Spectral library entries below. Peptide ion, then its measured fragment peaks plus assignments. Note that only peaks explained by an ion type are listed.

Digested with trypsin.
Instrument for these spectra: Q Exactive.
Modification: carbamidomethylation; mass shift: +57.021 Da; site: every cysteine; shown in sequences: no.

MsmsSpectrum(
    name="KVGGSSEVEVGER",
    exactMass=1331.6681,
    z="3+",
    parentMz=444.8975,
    mz_array=[158.093,175.119,211.145,304.162,344.154,361.183,443.230,460.253,516.280,571.285,589.294,617.323,645.318,688.362,744.388,873.432],
    intensity_array=[98,871,77,77,53,1000,57,836,61,210,856,192,738,360,187,180],
    annotation=["y1-NH3","y1","b2-NH3","y2","y3-NH3","y3","y4-NH3","y4","b6","y5-H2O","y5","a7","b7","y6","b8","b9"]
)
Posterior probability: 0.99

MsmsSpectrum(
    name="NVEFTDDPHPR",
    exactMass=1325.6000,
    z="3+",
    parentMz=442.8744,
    mz_array=[158.091,175.118,186.123,189.086,197.091,201.122,205.118,207.123,214.118,217.081,221.127,229.117,231.112,235.118,249.122,253.644,255.144,259.107,272.170,277.116,311.158,314.096,332.106,343.159,360.153,368.669,392.201,409.229,419.196,479.176,489.251,506.281,548.244,621.305,736.333,837.382],
    intensity_array=[29,213,654,15,57,99,91,58,135,42,55,31,147,182,291,367,89,59,592,37,29,27,65,41,43,16,15,128,53,39,37,1000,39,113,121,161],
    annotation=["y1-NH3","y1","a2","int TD-CO","b2-NH3","int VE-CO","y3++","int PH-CO","b2","int TD","int FT-CO","int VE","int FT-H2O","int PH","int FT","y4++","y2-NH3","int EF-H2O","y2","int EF","y5++","int TDD-H2O","int TDD","b3","y6-NH3++","y6++","y3-NH3","y3","y7++","int FTDD","y4-NH3","y4","y9-H2O++","y5","y6","y7"]
)
Posterior probability: 0.99